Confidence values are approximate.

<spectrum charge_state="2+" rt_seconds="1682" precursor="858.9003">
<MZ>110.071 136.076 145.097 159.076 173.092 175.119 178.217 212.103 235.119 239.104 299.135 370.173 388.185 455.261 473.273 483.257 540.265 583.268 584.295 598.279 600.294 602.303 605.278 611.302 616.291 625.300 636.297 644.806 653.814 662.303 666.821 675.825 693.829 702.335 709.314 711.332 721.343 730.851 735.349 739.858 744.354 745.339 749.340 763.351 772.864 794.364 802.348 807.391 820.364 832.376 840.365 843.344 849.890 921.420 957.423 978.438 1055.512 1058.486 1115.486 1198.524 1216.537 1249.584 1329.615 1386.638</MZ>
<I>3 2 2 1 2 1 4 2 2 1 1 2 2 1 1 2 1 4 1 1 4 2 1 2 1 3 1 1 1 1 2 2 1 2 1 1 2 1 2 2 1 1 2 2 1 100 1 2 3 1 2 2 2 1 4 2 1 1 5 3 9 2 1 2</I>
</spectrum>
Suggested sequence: ATGTGITGTHGTGHTAGYG
Probability correct: 99%
Mods: none | Monoisotopic mass: 1715.7863 Da | Precursor mass error: -0.2 ppm | Explained intensity: 35%
Fragment assignments:
- y(2), 239.10
- y(6), 605.28
- y(8), 763.35
- y(9), 820.36
- y(10), 957.42
- y(11), 1058.49
- y(12), 1115.49
- y(13), 1216.54
- y(14), 1329.62
- y(15), 1386.64
- y(15)(2+), 693.83
- y(16)(2+), 744.35
- y(17)(2+), 772.86
- b(2), 173.09
- b(5), 388.19
- b(7), 602.30
- b(12), 1055.51
- b(14), 1249.58
- b(14)(2+), 625.30
- b(15)(2+), 675.83
- b(16)(2+), 711.33
- b(17)(2+), 739.86
- y(8)-H2O, 745.34
- y(9)-H2O, 802.35
- y(13)-H2O, 1198.52
- y(16)-H2O(2+), 735.35
- b(3)-H2O, 212.10
- b(5)-H2O, 370.17
- b(6)-H2O, 483.26
- b(7)-H2O, 584.30
- b(14)-H2O(2+), 616.29
- b(15)-H2O(2+), 666.82
- b(16)-H2O(2+), 702.34
- b(17)-H2O(2+), 730.85
- a(2), 145.10
- precursor-H2O(2+), 849.89
- H immonium, 110.07
- Y immonium, 136.08

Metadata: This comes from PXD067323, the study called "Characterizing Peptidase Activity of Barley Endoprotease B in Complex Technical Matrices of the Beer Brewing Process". The study's record names Hordeum vulgare subsp. vulgare and Komagataella phaffii. Protease treatment was omitted before the peptides were measured. Instrument and fragmentation method: Orbitrap Fusion Lumos, HCD.